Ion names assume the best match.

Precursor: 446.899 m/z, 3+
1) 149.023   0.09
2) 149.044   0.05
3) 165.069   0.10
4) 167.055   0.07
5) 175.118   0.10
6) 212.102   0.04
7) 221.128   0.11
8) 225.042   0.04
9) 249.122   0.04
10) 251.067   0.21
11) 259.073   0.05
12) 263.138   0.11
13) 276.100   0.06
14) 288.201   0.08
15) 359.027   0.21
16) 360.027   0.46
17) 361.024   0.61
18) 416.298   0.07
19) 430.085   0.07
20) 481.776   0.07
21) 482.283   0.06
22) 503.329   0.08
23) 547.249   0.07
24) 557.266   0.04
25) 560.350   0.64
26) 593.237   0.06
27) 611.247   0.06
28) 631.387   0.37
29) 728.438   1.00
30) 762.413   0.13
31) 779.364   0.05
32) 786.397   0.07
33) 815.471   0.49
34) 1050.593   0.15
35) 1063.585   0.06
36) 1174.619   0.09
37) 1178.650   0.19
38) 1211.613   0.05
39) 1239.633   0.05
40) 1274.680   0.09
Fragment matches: 175.118: y(1) +R | 288.201: y(2) +L | 416.298: y(3) +K | 503.329: y(4) +S | 560.350: y(5) +G | 631.387: y(6) +A | 728.438: y(7) +P | 815.471: y(8) +S | 481.776: y(9)²⁺ +F | 1063.585: y(10) +T | 276.100: b(2) +M[Oxidation]Q | 611.247: b(5) +TFS | 1174.619: y(11)-NH3 | 212.102: b(2)-CH4SO | 259.073: b(2)-NH3 | 547.249: b(5)-CH4SO | 593.237: b(5)-H2O | 221.128: internal-TF-CO | 249.122: internal-TF
Candidate: M[Oxidation]QTFSPAGSKLR
Certainty: 0.99
PTMs: oxidation on M1; Calculated mass: 1337.6762 Da; Cleavages seen: 10 of 11; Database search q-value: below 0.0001; From protein: Laminin subunit alpha-5 (LAMA5, O15230); Measured neutral mass: 1337.675 Da; Stretches of unproven order: M1-Q2

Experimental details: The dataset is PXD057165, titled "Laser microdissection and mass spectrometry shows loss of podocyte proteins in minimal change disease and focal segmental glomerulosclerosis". Derived from Homo sapiens. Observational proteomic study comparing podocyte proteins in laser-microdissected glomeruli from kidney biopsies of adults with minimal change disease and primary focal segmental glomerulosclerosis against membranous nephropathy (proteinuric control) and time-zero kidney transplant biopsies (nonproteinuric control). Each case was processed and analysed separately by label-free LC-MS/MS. Recorded for this sample: material: kidney glomeruli (laser-microdissected, FFPE biopsy); clinical group: membranous nephropathy. The protease here was trypsin. Acquisition was done on Q Exactive.